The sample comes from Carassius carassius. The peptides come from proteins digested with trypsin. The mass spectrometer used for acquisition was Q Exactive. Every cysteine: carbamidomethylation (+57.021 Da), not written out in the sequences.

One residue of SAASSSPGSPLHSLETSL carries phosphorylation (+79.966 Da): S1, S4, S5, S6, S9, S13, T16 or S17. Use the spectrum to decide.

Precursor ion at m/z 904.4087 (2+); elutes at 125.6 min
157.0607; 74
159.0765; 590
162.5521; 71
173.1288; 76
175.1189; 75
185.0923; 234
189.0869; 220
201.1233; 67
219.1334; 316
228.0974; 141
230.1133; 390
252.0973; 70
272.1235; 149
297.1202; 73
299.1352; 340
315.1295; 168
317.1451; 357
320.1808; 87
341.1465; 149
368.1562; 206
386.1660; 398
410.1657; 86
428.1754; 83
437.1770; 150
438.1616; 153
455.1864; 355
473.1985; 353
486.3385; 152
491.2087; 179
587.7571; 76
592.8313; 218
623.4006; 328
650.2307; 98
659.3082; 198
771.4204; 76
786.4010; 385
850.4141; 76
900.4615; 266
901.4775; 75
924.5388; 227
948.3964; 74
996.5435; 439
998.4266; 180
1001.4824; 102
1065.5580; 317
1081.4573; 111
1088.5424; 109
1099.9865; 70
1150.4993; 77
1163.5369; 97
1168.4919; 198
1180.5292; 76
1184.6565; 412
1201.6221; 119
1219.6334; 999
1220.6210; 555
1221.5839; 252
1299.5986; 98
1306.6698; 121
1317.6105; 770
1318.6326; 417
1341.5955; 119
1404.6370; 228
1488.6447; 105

The modification is placed on S9, which gives SAASSSPGS[Phospho]PLHSLETSL. Agreement with b6 at 491.2087, y12^2+ at 659.3082 and y12 at 1317.6105 is found for S9 but not for S6. The ions y12^2+ at 659.3082, y12 at 1317.6105 and y13 at 1404.6370 fit S9 and not S5. y7 at 786.4010 and y9 at 996.5435 can be explained by S9 but not by S13.

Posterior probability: 0.99
Labelled peaks: 1219.6334 = y12-H3PO4; 1317.6105 = y12; 159.0765 = b2; 996.5435 = y9; 386.1660 = b5-H2O; 230.1133 = b3; 786.4010 = y7; 317.1451 = b4; 473.1985 = b6-H2O; 299.1352 = b4-H2O; 1065.5580 = y10-H3PO4; 219.1334 = y2; 185.0923 = internal SP; 1404.6370 = y13; 189.0869 = internal TS; 659.3082 = y12^2+; 491.2087 = b6; 272.1235 = internal SSP; 1306.6698 = y13-H3PO4; 1341.5955 = b14-H2O; 1488.6447 = b15; 1299.5986 = y12-H2O; 1163.5369 = y10; 320.1808 = y3; 201.1233 = y2-H2O